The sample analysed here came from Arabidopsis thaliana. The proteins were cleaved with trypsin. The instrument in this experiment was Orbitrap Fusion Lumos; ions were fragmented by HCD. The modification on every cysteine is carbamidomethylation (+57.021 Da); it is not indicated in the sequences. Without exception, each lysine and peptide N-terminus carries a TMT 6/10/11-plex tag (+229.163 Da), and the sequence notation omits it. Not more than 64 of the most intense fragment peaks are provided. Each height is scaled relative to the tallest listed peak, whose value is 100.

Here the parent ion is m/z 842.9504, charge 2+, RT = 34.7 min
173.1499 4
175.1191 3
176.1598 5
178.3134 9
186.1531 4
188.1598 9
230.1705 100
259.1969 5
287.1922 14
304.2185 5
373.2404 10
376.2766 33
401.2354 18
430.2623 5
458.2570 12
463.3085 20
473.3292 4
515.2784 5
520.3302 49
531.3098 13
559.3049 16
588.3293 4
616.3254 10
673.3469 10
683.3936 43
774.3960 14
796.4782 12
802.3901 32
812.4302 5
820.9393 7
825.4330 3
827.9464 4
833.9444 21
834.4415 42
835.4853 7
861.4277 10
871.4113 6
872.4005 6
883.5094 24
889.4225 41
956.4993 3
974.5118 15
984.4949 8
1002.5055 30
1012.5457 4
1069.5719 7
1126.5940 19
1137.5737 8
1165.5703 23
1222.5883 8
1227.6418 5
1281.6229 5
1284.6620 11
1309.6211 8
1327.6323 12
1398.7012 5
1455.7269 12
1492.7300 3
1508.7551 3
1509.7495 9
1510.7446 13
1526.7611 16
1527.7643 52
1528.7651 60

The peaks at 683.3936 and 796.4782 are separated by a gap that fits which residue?
The interval measures 113.0846 and matches leucine or isoleucine (L/I), residue mass 113.0841.

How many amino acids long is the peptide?
13 amino acid residues.

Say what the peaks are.
y1 +K = 376.2766, y2 +S = 463.3085, y3 +G = 520.3302, y4 +Y = 683.3936, y5 +I = 796.4782, y6 +S = 883.5094, y7 +E = 1012.5457, y8 +G = 1069.5719, y9 +G = 1126.5940, y10 +T = 1227.6418, y11 +G = 1284.6620, y12 +N = 1398.7012, b1 +G = 287.1922, b2 +N = 401.2354, b3 +G = 458.2570, b4 +T = 559.3049, b5 +G = 616.3254, b6 +G = 673.3469, b7 +E = 802.3901, b8 +S = 889.4225, b9 +I = 1002.5055, b10 +Y = 1165.5703, b11 +G = 1222.5883, b12 +S = 1309.6211, b8-H2O = 871.4113, b8-NH3 = 872.4005, b9-H2O = 984.4949, a1 = 259.1969, a2 = 373.2404, a3 = 430.2623, a4 = 531.3098, a5 = 588.3293, a7 = 774.3960, a8 = 861.4277, a9 = 974.5118, a10 = 1137.5737, a12 = 1281.6229, precursor-H2O^2+ = 833.9444, precursor-NH3^2+ = 834.4415, tag ion = 230.1705

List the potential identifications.
GNGTGGESIYGSK
Confidence: firm
Alternatives: n/a

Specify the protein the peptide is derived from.
Peptidyl-prolyl cis-trans isomerase CYP19-1 (CYP19-1, Q38900), residues 78 to 90; it is shared, with other genes numbering 2.

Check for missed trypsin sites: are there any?
None.

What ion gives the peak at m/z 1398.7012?
The ion y12 gives the peak at m/z 1398.7012; it corresponds to the last 12 residues (NGTGGESIYGSK), charge 1+.

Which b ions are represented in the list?
b1, b2, b3, b4, b5, b6, b7, b8, b9, b10, b11 and b12.